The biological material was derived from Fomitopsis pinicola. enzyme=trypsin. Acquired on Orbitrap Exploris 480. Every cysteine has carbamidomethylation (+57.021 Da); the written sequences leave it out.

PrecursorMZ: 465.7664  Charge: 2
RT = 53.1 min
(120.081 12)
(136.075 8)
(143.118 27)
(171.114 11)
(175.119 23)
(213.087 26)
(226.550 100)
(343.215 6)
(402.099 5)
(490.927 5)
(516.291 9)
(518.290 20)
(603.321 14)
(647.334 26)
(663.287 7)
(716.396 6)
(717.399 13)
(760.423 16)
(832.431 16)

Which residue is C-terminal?
Arginine (R).

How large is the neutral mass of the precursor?
929.518 Da, i.e. (m/z − 1.00728) × 2.

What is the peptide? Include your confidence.
GLLETIER - 99%

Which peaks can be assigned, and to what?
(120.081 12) unknown
(136.075 8) unknown
(143.118 27) a2
(171.114 11) b2
(175.119 23) y1
(213.087 26) unknown
(226.550 100) unknown
(343.215 6) unknown
(402.099 5) unknown
(490.927 5) unknown
(516.291 9) unknown
(518.290 20) y4
(603.321 14) unknown
(647.334 26) y5
(663.287 7) unknown
(716.396 6) unknown
(717.399 13) unknown
(760.423 16) y6
(832.431 16) unknown

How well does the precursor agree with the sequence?
The mass error is +0.1 ppm, as the calculated m/z is 465.7664.